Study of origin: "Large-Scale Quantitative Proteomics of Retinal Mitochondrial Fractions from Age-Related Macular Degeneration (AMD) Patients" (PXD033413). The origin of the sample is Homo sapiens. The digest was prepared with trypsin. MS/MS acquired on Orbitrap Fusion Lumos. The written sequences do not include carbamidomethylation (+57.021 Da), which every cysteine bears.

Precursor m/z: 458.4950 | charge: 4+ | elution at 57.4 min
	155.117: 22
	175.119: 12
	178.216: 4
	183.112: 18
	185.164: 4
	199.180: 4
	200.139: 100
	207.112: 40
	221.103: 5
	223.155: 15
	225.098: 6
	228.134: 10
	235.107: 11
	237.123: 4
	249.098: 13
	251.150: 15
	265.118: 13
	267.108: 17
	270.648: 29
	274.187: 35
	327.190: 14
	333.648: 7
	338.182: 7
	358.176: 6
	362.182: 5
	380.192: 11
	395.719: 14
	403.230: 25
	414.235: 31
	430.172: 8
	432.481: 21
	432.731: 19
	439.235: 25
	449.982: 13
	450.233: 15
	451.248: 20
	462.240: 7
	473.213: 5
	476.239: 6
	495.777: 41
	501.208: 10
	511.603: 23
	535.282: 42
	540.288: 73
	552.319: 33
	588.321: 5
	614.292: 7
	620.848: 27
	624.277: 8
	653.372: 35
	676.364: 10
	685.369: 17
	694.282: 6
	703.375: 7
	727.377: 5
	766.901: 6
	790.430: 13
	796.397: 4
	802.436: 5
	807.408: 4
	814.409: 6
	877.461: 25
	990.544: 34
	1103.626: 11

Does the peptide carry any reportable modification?
No.

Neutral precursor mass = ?
The neutral mass is 1829.951 Da, from (m/z − 1.00728) × 4.

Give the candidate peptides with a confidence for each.
NIAYEHILSHLHEVR
Probability: 99%

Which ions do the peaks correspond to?
ion	m/z
y1	175.119
a2	200.139
internal AY-CO	207.112
internal HI-CO	223.155
internal SH	225.098
b2	228.134
internal AY	235.107
internal EH-H2O	249.098
internal HI	251.150
internal EH	267.108
y4^2	270.648
y2	274.187
y5^2	327.190
internal LSH	338.182
internal EHI-H2O	362.182
internal EHI	380.192
y6^2	395.719
y3	403.230
y10^3	414.235
internal YEH	430.172
y7^2	439.235
y8^2	495.777
internal AYEH	501.208
y12^3	511.603
y13^3	535.282
y4	540.288
y9^2	552.319
y10^2	620.848
y5	653.372
y11-H2O^2	676.364
y11^2	685.369
y12^2	766.901
y6	790.430
y7	877.461
y8	990.544
y9	1103.626

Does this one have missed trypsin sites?
Missed cleavages: none.

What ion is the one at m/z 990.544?
Ion y8 is the peak at m/z 990.544: the last 8 residues (LSHLHEVR), charge 1+.